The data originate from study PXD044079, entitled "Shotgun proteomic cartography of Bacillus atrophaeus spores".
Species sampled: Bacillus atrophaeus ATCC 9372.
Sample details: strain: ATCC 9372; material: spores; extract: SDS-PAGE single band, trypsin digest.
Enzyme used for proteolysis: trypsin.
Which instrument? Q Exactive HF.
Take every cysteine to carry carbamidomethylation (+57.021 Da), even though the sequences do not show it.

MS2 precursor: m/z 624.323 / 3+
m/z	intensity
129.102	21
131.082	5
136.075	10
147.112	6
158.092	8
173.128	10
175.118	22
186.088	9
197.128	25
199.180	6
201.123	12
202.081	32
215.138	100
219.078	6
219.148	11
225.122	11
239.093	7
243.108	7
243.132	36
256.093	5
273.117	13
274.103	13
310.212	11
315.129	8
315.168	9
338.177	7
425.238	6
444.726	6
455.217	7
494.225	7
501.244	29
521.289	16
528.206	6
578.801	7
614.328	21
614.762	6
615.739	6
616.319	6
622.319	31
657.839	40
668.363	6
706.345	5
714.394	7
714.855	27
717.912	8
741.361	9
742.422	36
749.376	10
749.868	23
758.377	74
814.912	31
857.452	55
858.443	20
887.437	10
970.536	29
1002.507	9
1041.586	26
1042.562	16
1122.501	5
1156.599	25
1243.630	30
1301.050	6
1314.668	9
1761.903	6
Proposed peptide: ELISNASDAIDKIYYR 99%
Modified residues: none; Elemental formula: C83H131N21O28; Calculated monoisotopic mass: 1869.9472 Da; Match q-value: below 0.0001; Order not fixed by the main ion series: E1-L2
Ion assignments:
a2	215.138
y13^2+	758.377
y6	857.452
y11^2+	657.839
y5	742.422
b2	243.132
internal-SN	202.081
y10^2+	622.319
y14^2+	814.912
y10	1243.630
y3	501.244
y7	970.536
y12^2+	714.855
y8	1041.586
y9	1156.599
y13-NH3^2+	749.868
y1	175.118
y4	614.328
y8^2+	521.289
internal-SNA	273.117
internal-ASD	274.103
internal-IS	201.123
b2-H2O	225.122
internal-IS-CO	173.128
y13-H2O^2+	749.376
Imm-Y	136.075
y11	1314.668
internal-ISN	315.168
internal-NA	186.088
y1-NH3	158.092
y2	338.177
y9^2+	578.801
b4-H2O	425.238
internal-ASD-H2O	256.093
y12-NH3^2+	706.345